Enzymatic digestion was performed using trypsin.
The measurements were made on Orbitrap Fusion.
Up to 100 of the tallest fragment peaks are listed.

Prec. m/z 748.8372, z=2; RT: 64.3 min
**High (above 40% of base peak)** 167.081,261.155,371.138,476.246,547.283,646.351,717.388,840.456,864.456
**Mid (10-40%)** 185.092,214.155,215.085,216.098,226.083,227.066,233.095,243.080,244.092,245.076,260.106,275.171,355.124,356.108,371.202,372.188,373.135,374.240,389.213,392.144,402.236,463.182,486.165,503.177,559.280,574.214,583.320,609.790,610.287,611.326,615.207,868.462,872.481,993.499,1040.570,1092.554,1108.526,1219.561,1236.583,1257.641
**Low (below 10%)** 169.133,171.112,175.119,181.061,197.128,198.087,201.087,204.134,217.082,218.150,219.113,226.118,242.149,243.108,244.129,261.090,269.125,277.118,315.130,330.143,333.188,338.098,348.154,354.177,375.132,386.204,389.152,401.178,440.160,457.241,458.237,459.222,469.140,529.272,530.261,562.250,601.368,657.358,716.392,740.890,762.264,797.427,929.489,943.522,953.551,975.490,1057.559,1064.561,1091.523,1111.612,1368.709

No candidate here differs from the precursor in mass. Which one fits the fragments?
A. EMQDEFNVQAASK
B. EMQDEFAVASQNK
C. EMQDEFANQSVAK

(B)

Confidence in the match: almost certain, 99%
What each peak is: {"internal-AV": 171.112, "internal-SQ-18": 198.087, "internal-SQ": 216.098, "internal-DE-28": 217.082, "internal-FA": 219.113, "internal-DE-18": 227.066, "a2": 233.095, "internal-AVA": 242.149, "b2-18": 243.080, "internal-QN": 243.108, "internal-QD": 244.092, "y2-17": 244.129, "internal-DE": 245.076, "internal-MQ": 260.106, "b2": 261.090, "y2": 261.155, "internal-EF": 277.118, "internal-SQN": 330.143, "internal-EFA": 348.154, "internal-QDE-18": 355.124, "b3-18": 371.138, "y3-18": 371.202, "y3-17": 372.188, "internal-QDE": 373.135, "internal-MQD": 375.132, "internal-VASQ": 386.204, "b3": 389.152, "y3": 389.213, "internal-DEF": 392.144, "internal-ASQN": 401.178, "y4-18": 458.237, "y4-17": 459.222, "internal-DEFA": 463.182, "y4": 476.246, "b4-18": 486.165, "y5-18": 529.272, "y5-17": 530.261, "y5": 547.283, "y11-18^2+": 609.790, "y11-17^2+": 610.287, "b5-18": 615.207, "y6": 646.351, "y7": 717.388, "y8": 864.456, "y9-18": 975.490, "y9": 993.499, "y10": 1108.526, "y11-17": 1219.561, "y11": 1236.583}